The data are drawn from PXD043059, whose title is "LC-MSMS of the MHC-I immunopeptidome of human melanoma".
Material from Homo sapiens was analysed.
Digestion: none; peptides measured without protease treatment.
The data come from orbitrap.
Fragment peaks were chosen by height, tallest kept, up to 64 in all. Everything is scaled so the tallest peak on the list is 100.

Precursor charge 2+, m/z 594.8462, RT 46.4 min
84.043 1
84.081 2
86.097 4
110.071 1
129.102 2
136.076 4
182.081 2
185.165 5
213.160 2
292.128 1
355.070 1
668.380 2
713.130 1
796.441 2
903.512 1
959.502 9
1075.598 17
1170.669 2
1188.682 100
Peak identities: {"1075.598": "y9", "213.160": "b2 +LV", "903.512": "b7", "668.380": "y6-NH3", "796.441": "y7-NH3", "959.502": "y8-NH3", "185.165": "a2", "1188.682": "parent", "84.043": "Imm-Q-NH3", "86.097": "Imm-L/I", "136.076": "Imm-Y"}
Best match: LVYQSRRGPL, 0.90
Elemental formula: C53H89N17O14 | Explained intensity: 92% | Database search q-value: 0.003 | Organism: Homo sapiens | Observed mass: 1187.678 Da | Order not fixed by the main ion series: Y3-R7, G8-L10